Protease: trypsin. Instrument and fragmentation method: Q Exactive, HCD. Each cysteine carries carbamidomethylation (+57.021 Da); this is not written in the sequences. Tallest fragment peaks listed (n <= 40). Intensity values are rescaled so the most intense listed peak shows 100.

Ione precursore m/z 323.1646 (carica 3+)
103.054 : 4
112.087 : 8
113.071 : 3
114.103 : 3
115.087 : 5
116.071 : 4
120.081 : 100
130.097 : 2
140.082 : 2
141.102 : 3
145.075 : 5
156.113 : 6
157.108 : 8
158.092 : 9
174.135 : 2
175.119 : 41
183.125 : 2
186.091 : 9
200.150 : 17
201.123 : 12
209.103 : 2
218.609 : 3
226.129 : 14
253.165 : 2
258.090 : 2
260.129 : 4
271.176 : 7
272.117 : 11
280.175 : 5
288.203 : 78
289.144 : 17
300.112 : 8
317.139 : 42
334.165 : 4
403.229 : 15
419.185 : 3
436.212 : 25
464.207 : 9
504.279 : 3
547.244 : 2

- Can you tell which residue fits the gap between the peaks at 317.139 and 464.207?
  It works out to 147.068, which fits phenylalanine (F) (residue mass 147.068).

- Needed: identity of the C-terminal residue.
  Arginine [R].

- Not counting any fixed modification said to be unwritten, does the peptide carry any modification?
  No modification to report.

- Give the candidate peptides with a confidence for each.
  RCFTDIR
Confidence in the match: 0.98

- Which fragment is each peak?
  Imm-F: 120.081
y2: 288.203
b2: 317.139
y1: 175.119
a3: 436.212
a2: 289.144
y3: 403.229
y1-NH3: 158.092
b3: 464.207
y1-H2O: 157.108
Imm-R-NH3: 112.087
b2-NH3: 300.112
y2-NH3: 271.176
y4: 504.279
b4-H2O: 547.244

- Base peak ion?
  m/z 120.081 is Imm-F: the immonium ion of phenylalanine.

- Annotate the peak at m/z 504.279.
  The m/z 504.279 peak is y4, meaning the last 4 residues (TDIR), charge 1+.